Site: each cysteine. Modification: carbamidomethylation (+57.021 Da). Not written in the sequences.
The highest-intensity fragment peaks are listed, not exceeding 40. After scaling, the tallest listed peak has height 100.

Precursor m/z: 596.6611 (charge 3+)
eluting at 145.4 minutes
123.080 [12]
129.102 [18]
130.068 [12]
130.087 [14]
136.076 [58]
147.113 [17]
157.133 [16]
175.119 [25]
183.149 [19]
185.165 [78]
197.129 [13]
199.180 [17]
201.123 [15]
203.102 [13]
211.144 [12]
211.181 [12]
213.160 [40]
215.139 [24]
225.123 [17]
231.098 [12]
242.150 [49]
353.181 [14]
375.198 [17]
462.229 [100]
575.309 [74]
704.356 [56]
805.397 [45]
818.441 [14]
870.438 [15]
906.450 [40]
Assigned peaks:
- 175.119: y1
- 375.198: y3
- 462.229: y4
- 575.309: y5
- 704.356: y6
- 805.397: y7
- 906.450: y8
- 213.160: b2
- 185.165: a2
- 197.129: int. LT-H2O
- 201.123: int. SL
- 203.102: int. TT
- 215.139: int. LT
- 231.098: int. TE
- 242.150: int. LQ
Top candidate: LVLQVESLTTELSAER
Probability: 99%
Other candidates: none
Chemical formula: C77H134N20O28
Calculated monoisotopic mass: 1786.9676 Da
Intensity explained: 69%
Cleavages seen: 8 of 15
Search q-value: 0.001
Protein match: Myosin-14 (Myh14, Q6URW6)
Organism: Mus musculus
Precursor neutral mass: 1786.961 Da

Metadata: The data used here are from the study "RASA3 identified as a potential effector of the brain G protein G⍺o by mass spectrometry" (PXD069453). Sample: Mus musculus. Sample details: material: whole brain lysate immunoprecipitate; treatment: anti-Gαo IP, GTPγS; dose: 100 µM nucleotide; extract: gel plug in-gel tryptic digest. Enzymatic digestion was performed using trypsin. The measurements were made on Q Exactive Plus.